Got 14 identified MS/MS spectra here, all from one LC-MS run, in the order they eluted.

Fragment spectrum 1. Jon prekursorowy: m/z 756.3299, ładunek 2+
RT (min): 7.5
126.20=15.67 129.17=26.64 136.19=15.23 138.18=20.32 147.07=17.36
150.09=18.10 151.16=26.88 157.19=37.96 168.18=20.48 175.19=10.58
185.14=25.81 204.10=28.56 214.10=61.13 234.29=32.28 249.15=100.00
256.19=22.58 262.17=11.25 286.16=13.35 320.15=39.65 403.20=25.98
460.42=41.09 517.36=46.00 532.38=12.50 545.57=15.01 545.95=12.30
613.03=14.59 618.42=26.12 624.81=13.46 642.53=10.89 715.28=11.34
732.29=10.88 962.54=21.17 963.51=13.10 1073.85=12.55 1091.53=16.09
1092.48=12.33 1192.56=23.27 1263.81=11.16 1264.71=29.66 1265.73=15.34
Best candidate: TM(ox)ATETENTGPESK, probability 99%
Chemical formula: C59H98N16O28S; Measured neutral mass: 1510.645 Da
Marked peaks:
147.07	y1
234.29	y2
460.42	y4
517.36	y5
618.42	y6
732.29	y7
962.54	y9
1091.53	y10
1192.56	y11
249.15	b2
320.15	b3
129.17	y1-H2O
403.20	b4-H2O
532.38	b5-H2O
963.51	y9 isotope
1092.48	y10 isotope

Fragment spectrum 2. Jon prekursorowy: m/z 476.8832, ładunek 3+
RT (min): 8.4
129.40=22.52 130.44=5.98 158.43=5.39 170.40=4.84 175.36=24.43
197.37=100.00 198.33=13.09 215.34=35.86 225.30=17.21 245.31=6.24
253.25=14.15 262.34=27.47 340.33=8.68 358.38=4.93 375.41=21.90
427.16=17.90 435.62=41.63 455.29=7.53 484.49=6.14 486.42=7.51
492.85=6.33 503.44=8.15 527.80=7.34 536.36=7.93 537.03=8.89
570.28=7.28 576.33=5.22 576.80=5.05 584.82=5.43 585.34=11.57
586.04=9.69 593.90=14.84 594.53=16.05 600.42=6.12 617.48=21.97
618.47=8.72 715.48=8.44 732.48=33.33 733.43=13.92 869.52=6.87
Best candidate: EIDSDHDNQLSR, probability 99%
Chemical formula: C56H89N19O25; Measured neutral mass: 1427.628 Da
Marked peaks:
175.36	y1
262.34	y2
375.41	y3
503.44	y4
617.48	y5
732.48	y6
869.52	y7
435.62	y7^2
492.85	y8^2
536.36	y9^2
593.90	y10^2
245.31	y2-NH3
486.42	y4-NH3
600.42	y5-NH3
715.48	y6-NH3
225.30	b2-H2O
215.34	a2
340.33	b3-H2O or b6-H2O^2
618.47	y5 isotope
733.43	y6 isotope

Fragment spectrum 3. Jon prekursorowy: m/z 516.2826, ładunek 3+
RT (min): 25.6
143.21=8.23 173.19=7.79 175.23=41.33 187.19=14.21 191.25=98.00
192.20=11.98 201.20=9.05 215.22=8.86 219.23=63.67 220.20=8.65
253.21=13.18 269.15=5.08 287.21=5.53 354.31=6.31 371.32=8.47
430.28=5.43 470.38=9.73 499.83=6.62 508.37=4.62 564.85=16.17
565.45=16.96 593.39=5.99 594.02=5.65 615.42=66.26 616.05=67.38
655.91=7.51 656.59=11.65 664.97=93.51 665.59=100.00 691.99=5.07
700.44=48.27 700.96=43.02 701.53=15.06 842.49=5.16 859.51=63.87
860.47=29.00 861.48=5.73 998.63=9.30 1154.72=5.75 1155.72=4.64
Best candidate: FAVTLRPGSNSIER, probability 99%
Chemical formula: C67H111N21O21; Measured neutral mass: 1545.826 Da
Marked peaks:
175.23	y1
859.51	y8
430.28	y8^2
508.37	y9^2
564.85	y10^2
615.42	y11^2
664.97	y12^2
700.44	y13^2
219.23	b2
287.21	y2-NH3
998.63	y9-NH3
655.91	y12-H2O^2
201.20	b2-H2O
191.25	a2
371.32	y10-H2O^3 or y10-NH3^3
860.47	y8 isotope

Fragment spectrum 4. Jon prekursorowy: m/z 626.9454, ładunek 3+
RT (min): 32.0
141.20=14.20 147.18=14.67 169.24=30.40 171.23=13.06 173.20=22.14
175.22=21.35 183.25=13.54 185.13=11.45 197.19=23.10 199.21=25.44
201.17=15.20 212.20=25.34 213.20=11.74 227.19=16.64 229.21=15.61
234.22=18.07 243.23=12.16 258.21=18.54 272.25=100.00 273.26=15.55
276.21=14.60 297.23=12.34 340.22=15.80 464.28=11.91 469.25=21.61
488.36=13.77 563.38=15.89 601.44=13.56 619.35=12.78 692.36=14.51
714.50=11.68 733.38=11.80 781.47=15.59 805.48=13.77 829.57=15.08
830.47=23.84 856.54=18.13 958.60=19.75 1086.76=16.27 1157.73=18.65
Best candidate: LGLGFDDDDTPNVEDEK, probability 90%
Chemical formula: C79H119N19O34; Measured neutral mass: 1877.814 Da
Marked peaks:
147.18	y1
276.21	y2
619.35	y5
733.38	y6
830.47	y7
171.23	b2
488.36	b5
258.21	y2-H2O
601.44	y5-H2O

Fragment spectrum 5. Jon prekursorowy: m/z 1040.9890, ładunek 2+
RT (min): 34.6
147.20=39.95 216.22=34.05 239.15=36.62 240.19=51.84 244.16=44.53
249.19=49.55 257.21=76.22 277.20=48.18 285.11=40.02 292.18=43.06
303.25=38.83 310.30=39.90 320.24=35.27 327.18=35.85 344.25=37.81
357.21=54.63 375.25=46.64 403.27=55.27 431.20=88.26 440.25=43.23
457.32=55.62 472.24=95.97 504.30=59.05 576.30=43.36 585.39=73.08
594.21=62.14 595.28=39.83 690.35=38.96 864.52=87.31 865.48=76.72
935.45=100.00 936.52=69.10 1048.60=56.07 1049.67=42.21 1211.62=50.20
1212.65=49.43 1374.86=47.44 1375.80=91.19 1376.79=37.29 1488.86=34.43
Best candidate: SSQQYIYYIAGSSEEEVK, probability 99%
Chemical formula: C92H137N21O34; Measured neutral mass: 2079.963 Da
Marked peaks:
375.25	y3
504.30	y4
864.52	y8
935.45	y9
1048.60	y10
1211.62	y11
1374.86	y12
303.25	b3
431.20	b4
594.21	b5
285.11	b3-H2O
576.30	b5-H2O
690.35	b6-NH3
147.20	y1 or a2
936.52	y9 isotope
1049.67	y10 isotope

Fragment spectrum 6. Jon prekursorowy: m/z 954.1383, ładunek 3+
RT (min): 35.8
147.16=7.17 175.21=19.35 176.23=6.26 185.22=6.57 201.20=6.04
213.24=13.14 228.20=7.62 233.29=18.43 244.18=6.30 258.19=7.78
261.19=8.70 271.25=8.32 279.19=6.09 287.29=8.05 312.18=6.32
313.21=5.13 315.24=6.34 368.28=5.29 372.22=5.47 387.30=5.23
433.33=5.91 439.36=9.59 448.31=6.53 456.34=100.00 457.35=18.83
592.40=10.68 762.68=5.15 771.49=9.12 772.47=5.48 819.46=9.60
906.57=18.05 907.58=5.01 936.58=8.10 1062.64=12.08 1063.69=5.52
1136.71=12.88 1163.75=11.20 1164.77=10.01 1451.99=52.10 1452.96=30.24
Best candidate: LFSGGGGGGGHGGGGAGMVAGVTGVSGGIGSTSIK, probability 90%
Chemical formula: C119H194N38O42S; Measured neutral mass: 2859.393 Da
Marked peaks:
147.16	y1
448.31	y4
592.40	y6
819.46	y9
906.57	y10
1062.64	y12
261.19	b2
771.49	b20^2
244.18	b2-NH3
387.30	b4-H2O
233.29	a2
1163.75	y13 or b30^2
907.58	y10 isotope
1063.69	y12 isotope

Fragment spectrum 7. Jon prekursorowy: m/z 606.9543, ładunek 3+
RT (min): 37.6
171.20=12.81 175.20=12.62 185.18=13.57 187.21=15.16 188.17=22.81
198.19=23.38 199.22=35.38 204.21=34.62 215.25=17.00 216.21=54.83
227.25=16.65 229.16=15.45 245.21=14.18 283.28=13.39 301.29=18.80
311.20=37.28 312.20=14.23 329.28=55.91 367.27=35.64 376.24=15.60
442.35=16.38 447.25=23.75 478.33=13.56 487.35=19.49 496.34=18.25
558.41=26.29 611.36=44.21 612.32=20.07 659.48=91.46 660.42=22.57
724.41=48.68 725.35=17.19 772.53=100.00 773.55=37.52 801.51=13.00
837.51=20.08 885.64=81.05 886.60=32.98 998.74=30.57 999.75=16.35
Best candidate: LM(ox)DAIDSGYLIDEYGK, probability 99%
Chemical formula: C80H123N17O29S; Measured neutral mass: 1817.841 Da
Marked peaks:
204.21	y2
367.27	y3
496.34	y4
611.36	y5
724.41	y6
837.51	y7
376.24	b3
447.25	b4
187.21	y2-NH3
478.33	y4-H2O
612.32	y5 isotope
725.35	y6 isotope

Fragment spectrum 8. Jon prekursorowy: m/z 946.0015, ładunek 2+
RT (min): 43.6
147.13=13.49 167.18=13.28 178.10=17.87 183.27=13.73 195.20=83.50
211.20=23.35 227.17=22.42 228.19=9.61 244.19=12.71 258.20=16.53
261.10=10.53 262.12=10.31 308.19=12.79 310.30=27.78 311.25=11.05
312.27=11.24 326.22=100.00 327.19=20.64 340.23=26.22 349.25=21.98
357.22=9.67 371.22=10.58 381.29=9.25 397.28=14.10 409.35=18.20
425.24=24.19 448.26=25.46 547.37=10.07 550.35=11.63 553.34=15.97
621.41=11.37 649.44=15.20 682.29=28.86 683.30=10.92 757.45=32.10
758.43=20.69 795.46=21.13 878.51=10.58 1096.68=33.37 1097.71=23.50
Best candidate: GHMVQEIPELPLVVSDK, probability 99%
Chemical formula: C84H139N21O26S; Measured neutral mass: 1889.988 Da
Marked peaks:
147.13	y1
349.25	y3
448.26	y4
547.37	y5
757.45	y7
1096.68	y10
195.20	b2
326.22	b3
425.24	b4
553.34	b5
682.29	b6
795.46	b7
244.19	y2-H2O
308.19	b3-H2O
167.18	a2
397.28	a4
683.30	b6 isotope
1097.71	y10 isotope

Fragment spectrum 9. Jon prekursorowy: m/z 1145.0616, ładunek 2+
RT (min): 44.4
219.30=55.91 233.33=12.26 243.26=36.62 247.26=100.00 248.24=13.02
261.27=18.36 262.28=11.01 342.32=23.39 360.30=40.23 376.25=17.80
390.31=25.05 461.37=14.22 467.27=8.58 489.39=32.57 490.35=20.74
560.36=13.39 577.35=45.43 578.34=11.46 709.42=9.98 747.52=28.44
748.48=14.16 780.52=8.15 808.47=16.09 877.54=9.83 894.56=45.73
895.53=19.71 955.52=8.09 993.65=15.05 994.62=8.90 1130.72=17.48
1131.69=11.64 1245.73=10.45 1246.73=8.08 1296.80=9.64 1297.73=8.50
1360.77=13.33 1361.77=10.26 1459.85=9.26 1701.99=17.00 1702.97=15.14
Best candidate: VFLEVGNAVDDHVFGISNNDK, probability 99%
Chemical formula: C101H153N27O34; Measured neutral mass: 2288.109 Da
Marked peaks:
262.28	y2
376.25	y3
490.35	y4
577.35	y5
747.52	y7
894.56	y8
993.65	y9
1130.72	y10
1245.73	y11
1360.77	y12
1459.85	y13
1701.99	y16
247.26	b2
360.30	b3
489.39	b4
1296.80	b12
560.36	y5-NH3
877.54	y8-NH3
342.32	b3-H2O
219.30	a2
461.37	a4
578.34	y5 isotope
748.48	y7 isotope
895.53	y8 isotope
994.62	y9 isotope
1131.69	y10 isotope
1246.73	y11 isotope
1297.73	b12 isotope
1361.77	y12 isotope
1702.97	y16 isotope

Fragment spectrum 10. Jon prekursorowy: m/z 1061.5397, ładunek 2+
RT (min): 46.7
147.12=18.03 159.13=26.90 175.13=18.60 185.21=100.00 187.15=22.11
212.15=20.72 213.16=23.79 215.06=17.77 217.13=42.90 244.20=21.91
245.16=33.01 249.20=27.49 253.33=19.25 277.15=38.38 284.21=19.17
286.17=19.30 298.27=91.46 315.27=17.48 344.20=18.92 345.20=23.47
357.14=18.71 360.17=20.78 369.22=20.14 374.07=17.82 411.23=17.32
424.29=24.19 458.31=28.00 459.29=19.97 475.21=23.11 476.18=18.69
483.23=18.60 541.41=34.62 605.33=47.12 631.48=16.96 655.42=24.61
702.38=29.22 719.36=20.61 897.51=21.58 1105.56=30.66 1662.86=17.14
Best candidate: LALVTGGEIVSTFDNPDM(ox)VK, probability 90%
Chemical formula: C93H152N22O32S; Measured neutral mass: 2121.065 Da
Marked peaks:
147.12	y1
605.33	y5
719.36	y6
185.21	b2
298.27	b3
702.38	y6-NH3
369.22	a4

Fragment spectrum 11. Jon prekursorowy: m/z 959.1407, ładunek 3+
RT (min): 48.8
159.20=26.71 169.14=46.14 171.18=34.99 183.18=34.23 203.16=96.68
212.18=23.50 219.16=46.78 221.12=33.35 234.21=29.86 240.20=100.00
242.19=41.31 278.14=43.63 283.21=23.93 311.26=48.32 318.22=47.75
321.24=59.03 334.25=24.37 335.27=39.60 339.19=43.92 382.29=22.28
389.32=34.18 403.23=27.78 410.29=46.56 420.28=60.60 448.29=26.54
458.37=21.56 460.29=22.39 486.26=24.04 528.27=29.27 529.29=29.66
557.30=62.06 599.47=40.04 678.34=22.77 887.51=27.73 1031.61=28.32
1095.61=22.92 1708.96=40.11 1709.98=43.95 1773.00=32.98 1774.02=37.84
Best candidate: IGYNPAAVAFVPISGWHGDNM(ox)LEVSSK, probability 90%
Chemical formula: C130H195N33O39S; Measured neutral mass: 2874.400 Da
Marked peaks:
234.21	y2
321.24	y3
420.28	y4
1095.61	y10
1773.00	y16
171.18	b2
334.25	b3
448.29	b4
403.23	y4-NH3
528.27	b5-NH3
159.20	immonium W
1774.02	y16 isotope

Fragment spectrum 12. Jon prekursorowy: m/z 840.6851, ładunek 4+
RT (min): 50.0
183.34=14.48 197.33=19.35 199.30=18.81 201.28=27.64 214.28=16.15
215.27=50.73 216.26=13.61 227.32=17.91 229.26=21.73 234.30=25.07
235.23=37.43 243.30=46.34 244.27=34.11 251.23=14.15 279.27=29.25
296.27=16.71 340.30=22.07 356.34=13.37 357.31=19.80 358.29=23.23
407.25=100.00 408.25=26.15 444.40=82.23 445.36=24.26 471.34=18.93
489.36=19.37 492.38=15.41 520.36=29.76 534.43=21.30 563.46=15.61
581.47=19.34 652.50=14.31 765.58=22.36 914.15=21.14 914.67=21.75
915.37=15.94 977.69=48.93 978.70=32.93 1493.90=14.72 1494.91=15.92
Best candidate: YDQIIELDLSTLEPHVNGPFTPDLAHPISK, probability 90%
Chemical formula: C153H235N37O48; Measured neutral mass: 3358.711 Da
Marked peaks:
234.30	y2
444.40	y4
581.47	y5
652.50	y6
765.58	y7
977.69	y9
489.36	y9^2
1493.90	y14
914.15	y17^2
279.27	b2
407.25	b3
520.36	b4
563.46	y5-H2O
251.23	a2
492.38	a4
408.25	b3 isotope
445.36	y4 isotope
1494.91	y14 isotope

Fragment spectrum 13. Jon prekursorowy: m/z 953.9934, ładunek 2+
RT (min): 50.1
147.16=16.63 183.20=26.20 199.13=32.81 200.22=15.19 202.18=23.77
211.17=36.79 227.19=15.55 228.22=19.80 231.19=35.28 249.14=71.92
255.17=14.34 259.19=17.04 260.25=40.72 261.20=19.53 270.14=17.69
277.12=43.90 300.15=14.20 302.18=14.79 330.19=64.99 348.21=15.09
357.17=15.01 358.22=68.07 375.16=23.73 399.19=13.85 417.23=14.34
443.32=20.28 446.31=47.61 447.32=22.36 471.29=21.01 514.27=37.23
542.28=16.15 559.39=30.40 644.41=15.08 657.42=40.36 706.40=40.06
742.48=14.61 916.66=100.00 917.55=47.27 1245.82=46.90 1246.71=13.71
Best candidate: EFASNIDDVPIFIADLK, probability 99%
Chemical formula: C88H135N19O28; Measured neutral mass: 1905.972 Da
Marked peaks:
147.16	y1
260.25	y2
375.16	y3
446.31	y4
559.39	y5
706.40	y6
916.66	y8
1245.82	y11
277.12	b2
348.21	b3
357.17	y3-H2O
358.22	y3-NH3
542.28	y5-NH3
259.19	b2-H2O
330.19	b3-H2O
417.23	b4-H2O
644.41	b6-H2O
249.14	a2
917.55	y8 isotope
1246.71	y11 isotope

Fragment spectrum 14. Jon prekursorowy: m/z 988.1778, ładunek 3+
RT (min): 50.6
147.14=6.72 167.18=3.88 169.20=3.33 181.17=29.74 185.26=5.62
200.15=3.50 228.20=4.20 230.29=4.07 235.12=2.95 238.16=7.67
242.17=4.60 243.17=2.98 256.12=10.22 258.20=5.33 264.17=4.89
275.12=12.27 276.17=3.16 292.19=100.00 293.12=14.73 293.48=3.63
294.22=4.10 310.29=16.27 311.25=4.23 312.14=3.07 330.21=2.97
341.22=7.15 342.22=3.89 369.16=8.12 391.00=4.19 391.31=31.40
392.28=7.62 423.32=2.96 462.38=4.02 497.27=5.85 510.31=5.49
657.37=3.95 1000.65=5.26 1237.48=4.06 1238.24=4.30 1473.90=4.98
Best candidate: YQVVPSALQMWSTSLRDPVFFSIYK, probability 90%
Chemical formula: C140H208N32O37S; Measured neutral mass: 2961.512 Da
Marked peaks:
147.14	y1
310.29	y2
423.32	y3
510.31	y4
256.12	y4^2
1000.65	y8
1237.48	y21^2
292.19	b2
391.31	b3
275.12	b2-NH3
1473.90	b13-H2O
264.17	a2
462.38	a4
392.28	b3 isotope

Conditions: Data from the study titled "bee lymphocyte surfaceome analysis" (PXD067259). The sample analysed here came from Apis mellifera. The study maps the cell surface proteome (surfaceome) of honey bee hemocytes to catalogue proteins that mediate immune cell interactions. Hemocytes were shaved with trypsin to release surface peptides, which were analysed by shotgun proteomics alongside transcriptomics. Hemolymph hemocytes pelleted, washed with EDTA-DPBS or EDTA-ABC, cell-surface shaving with trypsin 1 h at 37°C, supernatant further digested 16 h, Omix tip cleanup; nano LC (uPAC column) on Orbitrap Exploris 240, 60 min DDA shotgun. The peptides come from proteins digested with trypsin. Which instrument and fragmentation? Orbitrap Exploris 240 and HCD. Fragments were measured at unit resolution, so match them within 0.5 m/z.